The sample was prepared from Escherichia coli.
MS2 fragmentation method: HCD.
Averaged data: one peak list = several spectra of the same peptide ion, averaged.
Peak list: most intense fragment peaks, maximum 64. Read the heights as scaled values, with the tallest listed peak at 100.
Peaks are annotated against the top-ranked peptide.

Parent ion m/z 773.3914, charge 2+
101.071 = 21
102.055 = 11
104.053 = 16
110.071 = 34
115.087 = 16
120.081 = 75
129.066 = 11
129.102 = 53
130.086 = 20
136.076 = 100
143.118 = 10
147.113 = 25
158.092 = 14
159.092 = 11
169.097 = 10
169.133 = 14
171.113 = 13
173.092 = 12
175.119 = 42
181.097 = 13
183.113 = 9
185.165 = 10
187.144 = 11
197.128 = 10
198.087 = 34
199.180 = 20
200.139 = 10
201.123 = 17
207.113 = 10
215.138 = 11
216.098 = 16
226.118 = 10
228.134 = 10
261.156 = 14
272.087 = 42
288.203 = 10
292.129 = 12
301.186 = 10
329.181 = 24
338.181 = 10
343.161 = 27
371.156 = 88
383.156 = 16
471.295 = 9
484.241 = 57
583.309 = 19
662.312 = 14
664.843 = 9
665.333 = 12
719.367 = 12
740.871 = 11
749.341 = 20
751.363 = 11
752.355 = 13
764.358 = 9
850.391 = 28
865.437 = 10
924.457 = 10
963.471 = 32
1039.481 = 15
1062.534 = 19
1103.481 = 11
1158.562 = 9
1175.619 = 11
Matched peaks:
ion	m/z
immonium Q	101.071
a2	129.066
y1-H2O	129.102
y1-NH3	130.086
y1	147.113
y2	261.156
b3	272.087
a4	343.161
b4	371.156
b5	484.241
b6	583.309
y6	662.312
y7	749.341
y8	850.391
y9	963.471
y10	1062.534
y11	1175.619
Leading candidate: [Formyl]-GADVLVLTSGQTDNK
Probability: 99%
Modified residues: formylation on the N-terminus; Chemical formula: C64H108N18O26; Intensity explained: 39%; Bonds covered: 9 of 14; Source protein: Uncharacterized protein YahO (yahO, P75694); Protein positions: 66-80; Taxon: Escherichia coli